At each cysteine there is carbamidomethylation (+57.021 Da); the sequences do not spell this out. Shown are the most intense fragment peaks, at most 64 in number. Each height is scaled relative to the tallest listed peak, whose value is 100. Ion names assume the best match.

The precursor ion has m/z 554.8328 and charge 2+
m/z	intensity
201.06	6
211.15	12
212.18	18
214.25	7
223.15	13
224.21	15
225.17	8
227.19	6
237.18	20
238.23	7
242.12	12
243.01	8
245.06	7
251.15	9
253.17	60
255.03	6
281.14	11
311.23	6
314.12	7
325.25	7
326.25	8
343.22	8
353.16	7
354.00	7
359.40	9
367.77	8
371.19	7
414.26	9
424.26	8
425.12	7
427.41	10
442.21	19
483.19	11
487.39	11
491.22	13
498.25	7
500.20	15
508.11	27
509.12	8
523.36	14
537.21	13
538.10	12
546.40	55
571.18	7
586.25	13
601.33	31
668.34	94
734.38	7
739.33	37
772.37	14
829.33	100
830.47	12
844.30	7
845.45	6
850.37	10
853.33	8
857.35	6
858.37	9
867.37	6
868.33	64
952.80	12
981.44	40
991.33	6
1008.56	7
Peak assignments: 601.33 [y5] | 853.33 [y7 +HD] | 427.41 [y7²⁺] | 508.11 [b4] | 734.38 [b6 +LL] | 424.26 [b7²⁺ +L] | 491.22 [b4-NH3] | 829.33 [b7-H2O] | 509.12 [b4 isotope]
Proposed peptide: RVHDLLLSR
Estimated probability: 90%
PTMs: none | Formula: C48H85N17O13 | Theoretical neutral mass: 1107.6513 Da | Mass error: -0.2 ppm | Explained intensity: 20% | Bond coverage: 4 of 8 | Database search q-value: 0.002 | Protein: Uncharacterized protein YaaN (yaaN, P37535) | Position in protein: 235-243 | Organism: Bacillus subtilis | Order not fixed by the main ion series: R1-V2, H3-D4, S8-R9

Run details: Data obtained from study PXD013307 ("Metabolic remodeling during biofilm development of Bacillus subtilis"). The material is from Bacillus subtilis subsp. subtilis NCIB 3610 = ATCC 6051 = DSM 10. Sample details: strain: NCIB 3610; material: pellicle biofilm cells; time: 32 h. Proteins were cut into peptides with trypsin. Ion dissociation was performed by HCD. Fragment masses are of low resolution, good to about 0.5 m/z.